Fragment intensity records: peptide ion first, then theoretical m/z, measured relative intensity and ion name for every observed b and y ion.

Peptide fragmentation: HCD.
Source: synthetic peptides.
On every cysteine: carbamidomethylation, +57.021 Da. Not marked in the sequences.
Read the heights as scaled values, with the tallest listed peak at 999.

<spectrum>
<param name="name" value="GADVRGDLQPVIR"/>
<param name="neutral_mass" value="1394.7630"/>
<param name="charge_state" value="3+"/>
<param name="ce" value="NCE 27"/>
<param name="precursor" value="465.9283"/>
<mass_to_charge>129.07 175.12 242.67 244.09 288.20 336.16 387.27 392.70 456.73 484.32 499.26 527.31 576.85 612.38 634.36 671.31 784.39 912.45</mass_to_charge>
<y>90 40 190 30 40 10 50 60 30 999 20 10 70 30 200 150 230 80</y>
<annotation>"b2+" "y1+" "y4++" "b3+" "y2+" "b7++" "y3+" "b8++" "b9++" "y4+" "b5+" "y9++" "y10++" "y5+" "y11++" "b7+" "b8+" "b9+"</annotation>
</spectrum>

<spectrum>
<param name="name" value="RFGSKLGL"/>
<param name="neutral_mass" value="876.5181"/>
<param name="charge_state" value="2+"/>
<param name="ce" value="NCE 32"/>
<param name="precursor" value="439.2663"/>
<mass_to_charge>132.10 189.12 288.67 302.21 304.18 345.21 361.20 373.72 448.23 574.36 576.33 689.41 721.42 746.43</mass_to_charge>
<y>200 450 30 40 20 420 40 270 220 20 999 260 20 60</y>
<annotation>"y1+" "y2+" "b5++" "y3+" "b2+" "b6++" "b3+" "b7++" "b4+" "y6+" "b5+" "b6+" "y7+" "b7+"</annotation>
</spectrum>

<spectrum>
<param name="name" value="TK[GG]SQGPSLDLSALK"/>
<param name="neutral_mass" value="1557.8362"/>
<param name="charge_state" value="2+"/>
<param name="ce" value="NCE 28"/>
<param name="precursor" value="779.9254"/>
<mass_to_charge>147.11 260.20 331.23 344.19 418.27 431.22 514.75 531.35 559.28 614.81 616.30 646.38 650.33 729.40 759.46 846.49 913.47 943.55 1000.57 1028.50 1128.63 1141.58 1215.66 1228.62 1299.65 1412.74</mass_to_charge>
<y>80 60 50 430 90 170 20 130 80 20 80 90 20 80 40 50 30 320 589 40 140 20 999 80 50 30</y>
<annotation>"y1+" "y2+" "y3+" "b2+" "y4+" "b3+" "b9++" "y5+" "b4+" "b11++" "b5+" "y6+" "b12++" "y13++" "y7+" "y8+" "b8+" "y9+" "y10+" "b9+" "y11+" "b10+" "y12+" "b11+" "b12+" "b13+"</annotation>
</spectrum>

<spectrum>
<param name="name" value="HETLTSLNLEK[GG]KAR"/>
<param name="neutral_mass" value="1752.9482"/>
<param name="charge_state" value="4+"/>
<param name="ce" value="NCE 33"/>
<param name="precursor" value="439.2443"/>
<mass_to_charge>175.12 246.16 267.11 308.70 368.16 373.22 374.25 429.76 481.24 486.78 543.32 582.29 586.84 616.39 637.36 669.32 745.43 858.52 972.56</mass_to_charge>
<y>500 260 549 200 749 190 260 549 609 999 350 110 569 470 90 140 759 280 210</y>
<annotation>"y1+" "y2+" "b2+" "y4++" "b3+" "y5++" "y3+" "y6++" "b4+" "y7++" "y8++" "b5+" "y9++" "y4+" "y10++" "b6+" "y5+" "y6+" "y7+"</annotation>
</spectrum>

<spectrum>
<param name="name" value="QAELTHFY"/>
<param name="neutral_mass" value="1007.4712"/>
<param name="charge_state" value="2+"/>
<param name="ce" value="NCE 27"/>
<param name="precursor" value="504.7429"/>
<mass_to_charge>182.08 200.10 329.15 340.67 405.20 414.21 466.21 543.28 567.26 680.34 809.38 880.42</mass_to_charge>
<y>999 120 410 110 350 160 300 60 809 559 370 160</y>
<annotation>"y1+" "b2+" "b3+" "y5++" "y6++" "b7++" "y3+" "b5+" "y4+" "b6+" "y6+" "y7+"</annotation>
</spectrum>

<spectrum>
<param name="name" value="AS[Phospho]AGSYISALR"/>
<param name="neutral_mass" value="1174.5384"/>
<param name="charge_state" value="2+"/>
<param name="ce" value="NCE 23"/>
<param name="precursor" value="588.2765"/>
<mass_to_charge>175.12 239.04 288.20 359.24 367.10 433.74 446.27 454.13 552.76 559.36 722.42 809.45 866.47 937.51</mass_to_charge>
<y>160 160 120 230 80 50 999 50 40 779 569 270 629 280</y>
<annotation>"y1+" "b2+" "y2+" "y3+" "b4+" "y8++" "y4+" "b5+" "y10++" "y5+" "y6+" "y7+" "y8+" "y9+"</annotation>
</spectrum>

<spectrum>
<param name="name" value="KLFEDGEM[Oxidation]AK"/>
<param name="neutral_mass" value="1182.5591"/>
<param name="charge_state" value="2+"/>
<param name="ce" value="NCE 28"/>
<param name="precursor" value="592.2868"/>
<mass_to_charge>147.11 218.15 242.19 365.19 389.25 471.70 483.72 518.30 551.25 633.32 666.28 795.32 819.39 942.39 966.42 1037.46 1055.47</mass_to_charge>
<y>143 107 303 125 125 36 36 71 321 143 250 268 71 999 54 89 500</y>
<annotation>"y1+" "y2+" "b2+" "y3+" "b3+" "y8++" "b8++" "b4+" "y5+" "b5+" "y6+" "y7+" "b7+" "y8+" "b8+" "b9+" "y9+"</annotation>
</spectrum>

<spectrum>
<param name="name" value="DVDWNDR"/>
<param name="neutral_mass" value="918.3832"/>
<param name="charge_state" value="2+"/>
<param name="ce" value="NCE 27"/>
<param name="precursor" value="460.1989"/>
<mass_to_charge>175.12 215.10 290.15 330.13 353.15 404.19 590.27 705.30</mass_to_charge>
<y>70 190 20 40 20 130 290 999</y>
<annotation>"y1+" "b2+" "y2+" "b3+" "y5++" "y3+" "y4+" "y5+"</annotation>
</spectrum>

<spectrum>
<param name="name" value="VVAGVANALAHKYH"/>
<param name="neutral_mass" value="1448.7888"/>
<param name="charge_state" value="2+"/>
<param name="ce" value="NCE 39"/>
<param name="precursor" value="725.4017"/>
<mass_to_charge>156.08 199.14 270.18 319.14 327.20 420.23 426.27 447.24 477.25 512.77 562.30 584.29 590.81 626.33 655.33 682.39 768.42 839.45 953.50 1024.53 1123.60 1131.66 1180.62 1251.66</mass_to_charge>
<y>999 769 140 350 470 20 40 300 30 40 40 330 20 40 200 40 130 90 120 190 30 20 70 130</y>
<annotation>"y1+" "b2+" "b3+" "y2+" "b4+" "y7++" "b5+" "y3+" "y8++" "y9++" "y10++" "y4+" "y11++" "y12++" "y5+" "b8+" "y6+" "y7+" "y8+" "y9+" "y10+" "b12+" "y11+" "y12+"</annotation>
</spectrum>

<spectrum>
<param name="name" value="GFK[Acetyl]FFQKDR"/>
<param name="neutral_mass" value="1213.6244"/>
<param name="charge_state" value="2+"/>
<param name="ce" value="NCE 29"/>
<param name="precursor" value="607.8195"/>
<mass_to_charge>175.12 205.10 290.15 375.20 418.24 420.72 505.77 522.27 546.30 579.31 693.37 840.44 1010.54 1040.52</mass_to_charge>
<y>360 130 110 579 130 30 819 50 190 330 589 999 300 140</y>
<annotation>"y1+" "b2+" "y2+" "b3+" "y3+" "y6++" "y7++" "b4+" "y4+" "y8++" "y5+" "y6+" "y7+" "b8+"</annotation>
</spectrum>

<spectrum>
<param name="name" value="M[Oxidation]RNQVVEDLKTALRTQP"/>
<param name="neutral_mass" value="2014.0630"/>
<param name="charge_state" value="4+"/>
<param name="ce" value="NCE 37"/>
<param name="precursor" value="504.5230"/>
<mass_to_charge>116.07 209.60 273.63 304.14 323.16 418.19 457.77 501.28 514.32 546.25 571.83 614.36 636.35 645.31 685.40 685.89 786.45 914.54 988.45 1027.63 1142.65 1271.70</mass_to_charge>
<y>270 60 310 50 50 310 100 90 130 979 110 190 180 290 370 250 999 340 20 100 80 30</y>
<annotation>"y1+" "b3++" "b4++" "b2+" "b5++" "b3+" "y8++" "y4+" "y9++" "b4+" "y10++" "y5+" "y11++" "b5+" "y6+" "y12++" "y7+" "y8+" "b8+" "y9+" "y10+" "y11+"</annotation>
</spectrum>

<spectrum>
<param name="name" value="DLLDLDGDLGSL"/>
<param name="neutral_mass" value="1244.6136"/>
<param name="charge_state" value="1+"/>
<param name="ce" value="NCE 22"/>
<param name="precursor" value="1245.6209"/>
<mass_to_charge>457.23 561.29 570.31 676.31 685.34 742.36 789.40 857.39 904.43 970.47 1017.51 1027.49 1114.53</mass_to_charge>
<y>150 150 170 200 180 130 140 769 190 999 130 460 629</y>
<annotation>"b4+" "y6+" "b5+" "y7+" "b6+" "b7+" "y8+" "b8+" "y9+" "b9+" "y10+" "b10+" "b11+"</annotation>
</spectrum>

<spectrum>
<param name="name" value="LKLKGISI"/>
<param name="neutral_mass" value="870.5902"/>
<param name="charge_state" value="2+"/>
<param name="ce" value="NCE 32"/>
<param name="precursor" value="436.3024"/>
<mass_to_charge>132.10 219.13 242.19 355.27 370.76 379.76 389.24 483.37 517.33 540.39 630.42 653.47 740.50 758.51</mass_to_charge>
<y>569 679 490 70 50 250 30 70 380 250 999 170 230 490</y>
<annotation>"y1+" "y2+" "b2+" "b3+" "b7++" "y7++" "y4+" "b4+" "y5+" "b5+" "y6+" "b6+" "b7+" "y7+"</annotation>
</spectrum>